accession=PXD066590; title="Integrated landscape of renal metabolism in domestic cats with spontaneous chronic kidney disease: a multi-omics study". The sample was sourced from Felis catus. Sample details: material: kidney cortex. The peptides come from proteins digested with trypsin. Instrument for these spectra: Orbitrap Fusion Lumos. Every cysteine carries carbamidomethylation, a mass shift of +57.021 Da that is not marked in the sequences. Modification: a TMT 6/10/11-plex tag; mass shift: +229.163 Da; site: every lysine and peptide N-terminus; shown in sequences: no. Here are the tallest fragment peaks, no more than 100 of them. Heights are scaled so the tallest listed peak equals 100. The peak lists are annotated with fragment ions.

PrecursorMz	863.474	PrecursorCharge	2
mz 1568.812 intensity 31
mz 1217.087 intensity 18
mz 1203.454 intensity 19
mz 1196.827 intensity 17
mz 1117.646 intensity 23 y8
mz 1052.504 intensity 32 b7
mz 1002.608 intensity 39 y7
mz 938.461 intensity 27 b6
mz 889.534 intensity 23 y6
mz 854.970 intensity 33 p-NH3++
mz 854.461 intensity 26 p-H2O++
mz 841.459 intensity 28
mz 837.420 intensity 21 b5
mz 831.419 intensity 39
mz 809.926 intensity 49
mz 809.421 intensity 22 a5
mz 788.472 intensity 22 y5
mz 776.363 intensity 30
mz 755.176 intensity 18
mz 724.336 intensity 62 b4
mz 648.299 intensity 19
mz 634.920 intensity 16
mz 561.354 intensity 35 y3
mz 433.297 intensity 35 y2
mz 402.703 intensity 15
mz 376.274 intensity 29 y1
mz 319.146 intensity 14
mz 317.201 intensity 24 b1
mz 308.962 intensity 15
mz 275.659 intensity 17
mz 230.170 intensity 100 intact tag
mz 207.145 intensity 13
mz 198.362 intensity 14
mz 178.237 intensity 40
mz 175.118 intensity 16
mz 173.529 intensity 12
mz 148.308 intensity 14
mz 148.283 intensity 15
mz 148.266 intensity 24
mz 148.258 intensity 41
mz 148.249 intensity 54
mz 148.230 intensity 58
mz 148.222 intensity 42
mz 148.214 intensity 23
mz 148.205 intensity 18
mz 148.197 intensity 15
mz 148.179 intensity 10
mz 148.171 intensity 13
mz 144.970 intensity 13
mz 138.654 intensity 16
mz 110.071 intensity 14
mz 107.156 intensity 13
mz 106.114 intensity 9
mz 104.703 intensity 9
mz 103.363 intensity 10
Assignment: SYEDLTNIQGK (prob. 99%)
Modified residues: only the fixed ones; Molecular formula: C70[13C]8H126N16[15N]2O25; Organism: Felis catus; Observed mass: 1724.933 Da